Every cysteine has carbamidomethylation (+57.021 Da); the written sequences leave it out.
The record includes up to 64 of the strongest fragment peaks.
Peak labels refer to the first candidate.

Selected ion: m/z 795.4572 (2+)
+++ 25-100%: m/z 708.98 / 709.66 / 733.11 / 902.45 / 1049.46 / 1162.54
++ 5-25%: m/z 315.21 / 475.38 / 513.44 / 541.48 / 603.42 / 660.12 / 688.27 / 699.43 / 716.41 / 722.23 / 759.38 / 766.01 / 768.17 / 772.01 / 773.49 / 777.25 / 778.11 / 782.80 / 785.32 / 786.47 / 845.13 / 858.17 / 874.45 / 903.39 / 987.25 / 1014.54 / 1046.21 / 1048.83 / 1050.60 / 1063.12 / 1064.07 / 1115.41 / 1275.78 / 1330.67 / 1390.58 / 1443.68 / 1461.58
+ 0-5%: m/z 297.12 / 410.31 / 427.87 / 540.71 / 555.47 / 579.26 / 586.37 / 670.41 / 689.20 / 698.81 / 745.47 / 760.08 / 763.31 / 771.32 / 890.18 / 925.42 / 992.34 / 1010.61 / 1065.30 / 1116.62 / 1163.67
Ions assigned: 475.38 -> y4+, 603.42 -> y5+, 716.41 -> y6+, 902.45 -> y8+, 1049.46 -> y9+, 1162.54 -> y10+, 1275.78 -> y11+, 1390.58 -> y12+, 1461.58 -> y13+, 315.21 -> b3+, 541.48 -> b5+, 688.27 -> b6+, 745.47 -> b7+, 874.45 -> b8+, 987.25 -> b9+, 1115.41 -> b10+, 1330.67 -> b12+, 1443.68 -> b13+, 586.37 -> y5-NH3+, 699.43 -> y6-NH3+, 297.12 -> b3-H2O+, 410.31 -> b4-H2O+, 670.41 -> b6-H2O+, 513.44 -> a5+, 660.12 -> a6+, 786.47 -> precursor-H2O++, 689.20 -> b6+ isotope, 903.39 -> y8+ isotope, 1050.60 -> y9+ isotope, 1163.67 -> y10+ isotope
Proposed peptides:
#1 KADLIFGEIQSQIK, near certain, 99%
Formula: C72H120N18O22
Mass error: +10.9 ppm
Intensity explained: 62%
Cleavages seen: 12 of 13
Residues whose order the peaks leave open: S11-Q12

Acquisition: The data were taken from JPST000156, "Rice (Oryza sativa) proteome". This sample is of Oryza sativa origin. Digestion was done with trypsin. MS/MS acquired on LTQ Orbitrap. MS2 resolution: low (0.5 m/z tolerance).